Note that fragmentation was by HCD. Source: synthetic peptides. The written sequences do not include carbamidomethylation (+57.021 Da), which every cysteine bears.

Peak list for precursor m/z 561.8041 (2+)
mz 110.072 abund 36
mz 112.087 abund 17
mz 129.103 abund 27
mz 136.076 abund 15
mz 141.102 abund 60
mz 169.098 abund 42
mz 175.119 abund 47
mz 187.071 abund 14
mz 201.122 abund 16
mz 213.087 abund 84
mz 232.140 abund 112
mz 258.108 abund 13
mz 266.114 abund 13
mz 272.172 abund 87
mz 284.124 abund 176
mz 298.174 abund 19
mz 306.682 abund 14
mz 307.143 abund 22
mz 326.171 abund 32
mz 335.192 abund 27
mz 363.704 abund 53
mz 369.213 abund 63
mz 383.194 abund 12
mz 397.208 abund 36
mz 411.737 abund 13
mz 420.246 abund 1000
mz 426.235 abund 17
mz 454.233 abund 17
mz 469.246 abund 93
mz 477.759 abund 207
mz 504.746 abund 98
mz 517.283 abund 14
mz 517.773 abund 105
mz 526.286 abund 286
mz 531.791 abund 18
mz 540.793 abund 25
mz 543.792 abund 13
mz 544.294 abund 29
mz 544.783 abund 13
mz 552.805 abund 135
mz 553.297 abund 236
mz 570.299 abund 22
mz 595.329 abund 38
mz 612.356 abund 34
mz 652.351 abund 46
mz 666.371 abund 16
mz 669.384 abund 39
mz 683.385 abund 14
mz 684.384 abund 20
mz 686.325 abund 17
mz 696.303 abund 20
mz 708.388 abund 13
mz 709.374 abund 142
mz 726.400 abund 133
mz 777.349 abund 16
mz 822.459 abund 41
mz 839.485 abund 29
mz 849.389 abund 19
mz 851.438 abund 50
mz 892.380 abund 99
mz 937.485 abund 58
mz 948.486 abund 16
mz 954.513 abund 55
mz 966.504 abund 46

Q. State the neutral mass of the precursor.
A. 1121.594 Da = 2 × (m/z − 1.00728).

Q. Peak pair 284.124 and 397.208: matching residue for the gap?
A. The observed gap, 113.084, agrees with the residue mass of leucine or isoleucine (L/I), 113.084.

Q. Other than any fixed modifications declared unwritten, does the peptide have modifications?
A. No modifications to list.

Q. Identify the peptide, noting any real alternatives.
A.
1) APDLGGPSRPR: 0.99

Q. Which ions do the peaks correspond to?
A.
112.087,immonium R-NH3
141.102,a2+
169.098,b2+
175.119,y1+
213.087,int PD
266.114,b3-H2O+
272.172,y2+
284.124,b3+
306.682,y5++
326.171,int PDL
335.192,y6++
363.704,y7++
369.213,a4+
383.194,int PDLG
397.208,b4+
411.737,y8-NH3++
420.246,y8++
426.235,a5+
454.233,b5+
469.246,y9-NH3++
477.759,y9++
517.283,y10-H2O++
517.773,y10-NH3++
526.286,y10++
552.805,precursor-H2O++
553.297,precursor-NH3++
595.329,y5-NH3+
612.356,y5+
652.351,y6-NH3+
669.384,y6+
708.388,y7-H2O+
709.374,y7-NH3+
726.400,y7+
822.459,y8-NH3+
839.485,y8+
851.438,b9+
937.485,y9-NH3+
948.486,b10+
954.513,y9+

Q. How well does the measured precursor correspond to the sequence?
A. Since the calculated m/z is 561.8044, the error works out to -0.5 ppm.

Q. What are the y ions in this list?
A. y1, y2, y5, y6, y7, y8, y9 and y10.

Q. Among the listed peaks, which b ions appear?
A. b2, b3, b4, b5, b9 and b10.

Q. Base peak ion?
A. m/z 420.246 = y8++; the last 8 residues (LGGPSRPR), charge 2+.